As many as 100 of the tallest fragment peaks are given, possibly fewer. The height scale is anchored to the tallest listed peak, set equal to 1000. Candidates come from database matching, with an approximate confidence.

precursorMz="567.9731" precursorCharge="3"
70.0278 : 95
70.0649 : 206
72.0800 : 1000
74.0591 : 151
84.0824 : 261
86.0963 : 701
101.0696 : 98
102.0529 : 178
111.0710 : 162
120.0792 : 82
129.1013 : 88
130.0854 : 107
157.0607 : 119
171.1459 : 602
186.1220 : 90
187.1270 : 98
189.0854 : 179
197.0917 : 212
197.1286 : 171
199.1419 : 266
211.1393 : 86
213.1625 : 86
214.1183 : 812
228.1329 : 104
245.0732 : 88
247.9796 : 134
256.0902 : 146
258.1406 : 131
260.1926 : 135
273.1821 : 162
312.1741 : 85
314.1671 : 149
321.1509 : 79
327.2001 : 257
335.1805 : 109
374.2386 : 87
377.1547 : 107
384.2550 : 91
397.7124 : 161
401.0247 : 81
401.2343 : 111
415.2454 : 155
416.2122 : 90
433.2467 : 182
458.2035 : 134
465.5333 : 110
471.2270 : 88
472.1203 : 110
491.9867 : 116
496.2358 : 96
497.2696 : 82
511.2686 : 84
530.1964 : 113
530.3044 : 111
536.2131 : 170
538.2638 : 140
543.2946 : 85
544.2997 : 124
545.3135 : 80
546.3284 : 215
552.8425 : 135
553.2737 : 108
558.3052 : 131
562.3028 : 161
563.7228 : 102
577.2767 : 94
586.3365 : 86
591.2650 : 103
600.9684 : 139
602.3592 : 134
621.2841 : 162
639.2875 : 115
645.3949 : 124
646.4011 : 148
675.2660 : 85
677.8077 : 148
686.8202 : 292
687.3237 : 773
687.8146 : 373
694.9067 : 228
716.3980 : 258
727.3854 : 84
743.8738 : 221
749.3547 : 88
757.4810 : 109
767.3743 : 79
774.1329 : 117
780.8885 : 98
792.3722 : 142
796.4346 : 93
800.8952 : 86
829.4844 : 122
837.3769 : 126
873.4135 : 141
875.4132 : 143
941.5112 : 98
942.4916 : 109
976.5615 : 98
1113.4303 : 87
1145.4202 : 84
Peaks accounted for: 72.0800 [immonium V], 86.0963 [immonium L/I], 171.1459 [a2], 199.1419 [b2], 716.3980 [y6], 743.8738 [y13-NH3^2+], 102.0529 [immonium E], 562.3028 [p-NH3^3+], 415.2454 [y7^2+], 74.0591 [y1^2+], 314.1671 [b3], 873.4135 [b8], 602.3592 [y5], 829.4844 [y7], 130.0854 [y1-NH3], 941.5112 [y8-NH3], 101.0696 [immonium Q], 129.1013 [y1-H2O], 471.2270 [internal NGK(+43.01)Q], 374.2386 [y3]
Top hit: VVDESTLEINGK(+43.01)QVK
Confidence in the match: 70%
Observed mass: 1700.897 Da

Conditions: The specimen is from Morus alba. Recorded for this sample: material: suspension culture cells; extract: total protein, phenol extraction, tryptic digest. Enzyme used for proteolysis: trypsin. Which instrument and fragmentation? 6550 iFunnel Q-TOF LC/MS and CID.